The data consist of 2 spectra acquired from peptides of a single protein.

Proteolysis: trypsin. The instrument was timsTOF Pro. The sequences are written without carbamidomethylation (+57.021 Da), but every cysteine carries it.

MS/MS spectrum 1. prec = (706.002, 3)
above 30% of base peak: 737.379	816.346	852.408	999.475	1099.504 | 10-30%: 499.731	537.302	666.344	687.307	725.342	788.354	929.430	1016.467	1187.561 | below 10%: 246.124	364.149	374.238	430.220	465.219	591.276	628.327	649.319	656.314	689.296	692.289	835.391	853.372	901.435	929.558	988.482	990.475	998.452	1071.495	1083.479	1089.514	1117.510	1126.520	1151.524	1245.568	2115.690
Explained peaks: y3 (374.238), y4 (537.302), y5 (666.344), y6 (737.379), y7 (852.408), y8 (999.475), y10 (1187.561), b3 (430.220), b5 (687.307), b6 (816.346), b7 (929.430), b7²⁺ (465.219), b8 (1016.467), b9 (1117.510), y5-NH3 (649.319), b8-H2O (998.452), b8-H2O²⁺ (499.731), b9-H2O (1099.504), a2 (246.124), a6 (788.354), a7 (901.435), a9 (1089.514), internal TFD (364.149)
Proposed sequence: CLRPCEISTFDAEYNLK, 0.99

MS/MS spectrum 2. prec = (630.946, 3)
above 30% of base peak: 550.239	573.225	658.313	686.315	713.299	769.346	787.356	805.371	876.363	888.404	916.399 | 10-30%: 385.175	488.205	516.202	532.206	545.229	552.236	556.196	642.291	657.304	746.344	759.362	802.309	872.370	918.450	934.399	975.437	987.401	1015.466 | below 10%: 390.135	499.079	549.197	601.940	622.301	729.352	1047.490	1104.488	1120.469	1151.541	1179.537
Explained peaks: y4 (550.239), y5 (713.299), y6 (876.363), y7 (975.437), y8 (1104.488), b4 (516.202), b5 (573.225), b6 (686.315), b7 (787.356), b8 (916.399), b9 (1015.466), b5-NH3 (556.196), b7-H2O (769.346), b7-H2O²⁺ (385.175), a5 (545.229), a6 (658.313), a7 (759.362), a8 (888.404)
Proposed sequence: RDDEGITEVYYQCSR, 0.99

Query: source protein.
Complement factor H like 1 (LOC115158772, A0A674A4Z6, Salmo trutta).

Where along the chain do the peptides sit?
RDDEGITEVYYQCSR (712-726), CLRPCEISTFDAEYNLK (749-765).

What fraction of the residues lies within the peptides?
32 of 832 amino acid residues (4%).